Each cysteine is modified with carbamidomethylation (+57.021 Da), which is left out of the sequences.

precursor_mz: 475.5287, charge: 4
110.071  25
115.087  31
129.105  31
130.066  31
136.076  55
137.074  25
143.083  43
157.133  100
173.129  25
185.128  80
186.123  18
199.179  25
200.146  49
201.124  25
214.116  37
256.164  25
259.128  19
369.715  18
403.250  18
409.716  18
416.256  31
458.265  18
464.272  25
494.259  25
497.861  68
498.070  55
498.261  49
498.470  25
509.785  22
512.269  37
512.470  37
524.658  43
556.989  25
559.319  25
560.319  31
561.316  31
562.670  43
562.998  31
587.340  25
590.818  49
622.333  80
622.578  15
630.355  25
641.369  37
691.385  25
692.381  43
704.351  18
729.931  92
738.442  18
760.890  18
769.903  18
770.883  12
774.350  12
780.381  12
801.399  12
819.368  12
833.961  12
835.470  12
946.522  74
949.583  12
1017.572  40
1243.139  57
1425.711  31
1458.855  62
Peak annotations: 110.07 immonium H, 186.12 a3+, 214.12 b3+, 369.72 y7++, 416.26 y4+, 524.66 y15+++, 562.67 y16+++, 587.34 y11++, 641.37 y6+, 729.93 y14++, 1458.86 y14+
Putative peptide: GGVNISVVHGKLPPQAVAR - probable, 90%
Monoisotopic mass: 1898.0850 Da
Error: +0.4 ppm
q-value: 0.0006
Precursor neutral mass: 1898.086 Da
Order taken from the database: G1-V3, S6-V8, H9-L12, P14-Q15, A16-R19

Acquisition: Experimental condition: organism: Schwanniomyces etchellsii; strain: CECT 11406; material: yeast cells. Digest: trypsin. Mass spectrometer used: TripleTOF 6600+.